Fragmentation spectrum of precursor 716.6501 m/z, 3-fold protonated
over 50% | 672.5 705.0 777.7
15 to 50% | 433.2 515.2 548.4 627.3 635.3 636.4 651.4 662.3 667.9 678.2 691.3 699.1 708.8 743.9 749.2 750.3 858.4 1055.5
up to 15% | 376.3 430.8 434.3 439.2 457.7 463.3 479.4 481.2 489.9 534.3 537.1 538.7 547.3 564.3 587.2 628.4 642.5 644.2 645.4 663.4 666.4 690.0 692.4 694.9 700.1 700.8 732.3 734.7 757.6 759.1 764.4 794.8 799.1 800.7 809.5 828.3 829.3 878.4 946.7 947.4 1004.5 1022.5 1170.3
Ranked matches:
* [TMT6plex]-VDEDS[Phospho]AEDTQSNDGK[TMT6plex], 99%
Elemental formula: C77[13C]8H137N20[15N]2O40P
Error: -1.1 ppm
Matched intensity: 45%
Backbone bonds with an ion: 8 of 14
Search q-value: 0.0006
Protein match: STE20-like serine/threonine-protein kinase (SLK, Q9H2G2)
Taxon: Homo sapiens
Peak annotations: y1 376.3; y2 433.2; y2 13C 434.3; y6++ 439.2; b7-H3PO4++ 479.4; y7++ 489.9; b8-H3PO4++ 537.1; y8++ 547.3; y3 548.4; b9-H3PO4++ 587.2; b9-H2O++ 627.3; b9++ 636.4; b10-H3PO4++ 651.4; y4 662.3; y4 13C 663.4; b10-H2O++ 691.3; b11-H3PO4++ 694.9; y5-NH3 732.3; b11++ 743.9; y5 749.2; y5 13C 750.3; b12++ 800.7; b13-H3PO4++ 809.5; b6-H3PO4 828.3; b6-H3PO4 13C 829.3; b13++ 858.4; b7 1055.5; b8 1170.3

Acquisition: Sample source (organism): Homo sapiens. Sample conditions: strain: HEK293T; material: cells; extract: phosphopeptide enrichment (Fe-NTA); fraction: 1. The peptides result from digestion with trypsin. Acquired on Orbitrap Fusion Lumos with CID. Fragment m/z values are accurate only to about 0.5.